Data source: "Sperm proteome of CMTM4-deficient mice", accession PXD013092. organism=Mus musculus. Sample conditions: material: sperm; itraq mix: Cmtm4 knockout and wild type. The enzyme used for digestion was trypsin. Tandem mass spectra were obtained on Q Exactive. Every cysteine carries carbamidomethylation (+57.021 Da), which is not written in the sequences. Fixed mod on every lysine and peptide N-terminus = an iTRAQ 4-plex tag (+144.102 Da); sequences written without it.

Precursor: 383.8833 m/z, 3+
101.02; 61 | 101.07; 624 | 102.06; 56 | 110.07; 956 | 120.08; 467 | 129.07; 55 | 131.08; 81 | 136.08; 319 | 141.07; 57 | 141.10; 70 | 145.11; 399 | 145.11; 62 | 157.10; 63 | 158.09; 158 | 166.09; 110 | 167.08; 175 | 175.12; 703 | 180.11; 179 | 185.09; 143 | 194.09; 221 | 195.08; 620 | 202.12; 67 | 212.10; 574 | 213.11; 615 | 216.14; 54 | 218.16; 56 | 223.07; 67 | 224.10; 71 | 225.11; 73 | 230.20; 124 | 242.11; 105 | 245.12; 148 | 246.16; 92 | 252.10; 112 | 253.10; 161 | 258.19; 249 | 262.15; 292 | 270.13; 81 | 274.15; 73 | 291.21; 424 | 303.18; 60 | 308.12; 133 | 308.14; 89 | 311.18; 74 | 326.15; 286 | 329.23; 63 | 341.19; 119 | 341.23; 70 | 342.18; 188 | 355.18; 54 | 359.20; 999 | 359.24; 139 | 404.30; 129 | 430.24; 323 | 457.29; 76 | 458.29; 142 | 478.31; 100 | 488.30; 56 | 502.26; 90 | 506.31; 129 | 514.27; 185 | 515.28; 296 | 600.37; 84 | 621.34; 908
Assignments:
  175.12 y1 +R
  262.15 y2 +S
  359.20 y3 +P
  180.11 y3++
  430.24 y4 +A
  258.19 b1 +I
  359.24 b2 +T
  506.31 b3 +F
  621.34 b4 +D
  158.09 y1-NH3
  245.12 y2-NH3
  341.19 y3-H2O
  342.18 y3-NH3
  341.23 b2-H2O
  488.30 b3-H2O
  230.20 a1
  478.31 a3
  120.08 imm F
  145.11 cleaved tag
Best hit: ITFDVAPSR 99%
Theoretical neutral mass: 1148.6312 Da | Precursor mass error: -2.7 ppm | Bonds covered: 8 of 8 | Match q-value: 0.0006 | From protein: BOS complex subunit NOMO1 (Nomo1, Q6GQT9) | Residues: 292-300 | Precursor neutral mass: 1148.628 Da